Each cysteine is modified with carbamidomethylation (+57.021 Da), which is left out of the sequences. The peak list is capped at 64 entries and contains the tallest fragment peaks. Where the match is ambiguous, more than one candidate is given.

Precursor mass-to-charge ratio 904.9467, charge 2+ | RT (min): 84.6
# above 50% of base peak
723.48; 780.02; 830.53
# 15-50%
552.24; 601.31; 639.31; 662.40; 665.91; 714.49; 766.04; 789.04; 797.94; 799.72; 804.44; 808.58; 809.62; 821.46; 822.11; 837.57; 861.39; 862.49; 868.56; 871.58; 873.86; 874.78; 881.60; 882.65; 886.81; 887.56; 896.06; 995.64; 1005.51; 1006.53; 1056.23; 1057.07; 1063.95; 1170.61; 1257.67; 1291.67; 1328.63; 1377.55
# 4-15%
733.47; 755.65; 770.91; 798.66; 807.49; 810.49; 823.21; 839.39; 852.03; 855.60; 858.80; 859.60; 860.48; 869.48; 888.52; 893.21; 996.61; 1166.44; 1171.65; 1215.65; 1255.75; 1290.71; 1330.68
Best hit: VDEHASPRIPIDDLTM
Certainty: almost certain
PTMs: none
Formula: C77H125N21O27S
Calculated mass: 1807.8774 Da
Bonds covered: 12 of 15
Source protein: Cadherin-related family member 2 (CDHR2, Q9BYE9)
Protein positions: 376-391
Protein's organism: Homo sapiens
Peptide ends: one end was not made by the enzyme
Assigned peaks:
  552.24 b5
  639.31 b6
  723.48 b13++
  733.47 y13++
  780.02 b14++
  797.94 y14++
  804.44 y7
  830.53 b15++
  855.60 y15++
  896.06 precursor-H2O++
  1005.51 b9
  1006.53 b9 isotope
  1170.61 y10
  1171.65 y10 isotope
  1215.65 b11
  1257.67 y11
  1328.63 y12
  1330.68 b12

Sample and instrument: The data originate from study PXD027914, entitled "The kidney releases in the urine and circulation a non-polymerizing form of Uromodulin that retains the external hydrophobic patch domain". The analysed material came from Homo sapiens. Conditions of this sample: method: Orbitrap Fusion Lumos, chymotrypsin digest, CID. Digestion of the proteins employed chymotrypsin. Fragmented by CID. Fragment m/z values are accurate only to about 0.5.